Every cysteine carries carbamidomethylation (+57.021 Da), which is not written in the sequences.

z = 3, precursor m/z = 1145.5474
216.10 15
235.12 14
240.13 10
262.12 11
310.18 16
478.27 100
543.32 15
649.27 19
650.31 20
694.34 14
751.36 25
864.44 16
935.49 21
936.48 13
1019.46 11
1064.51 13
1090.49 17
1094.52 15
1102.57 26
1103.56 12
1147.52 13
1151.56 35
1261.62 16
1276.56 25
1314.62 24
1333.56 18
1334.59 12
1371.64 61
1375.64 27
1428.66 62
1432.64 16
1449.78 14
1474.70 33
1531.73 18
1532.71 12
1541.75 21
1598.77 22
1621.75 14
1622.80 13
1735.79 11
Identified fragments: -
Match: no reliable match
Precursor neutral mass: 3433.620 Da

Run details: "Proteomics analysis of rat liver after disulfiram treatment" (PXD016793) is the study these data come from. Species: Rattus norvegicus. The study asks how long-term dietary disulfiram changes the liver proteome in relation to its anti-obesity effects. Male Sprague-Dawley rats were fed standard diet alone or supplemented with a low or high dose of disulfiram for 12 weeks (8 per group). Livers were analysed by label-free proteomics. Experimental condition: strain: Sprague-Dawley; material: liver; treatment: disulfiram; dose: 100 mg/kg body weight; medium: standard diet; time: 12 weeks. The digestion used trypsin. The peptide ions were fragmented by HCD; the mass spectrometer was Q Exactive.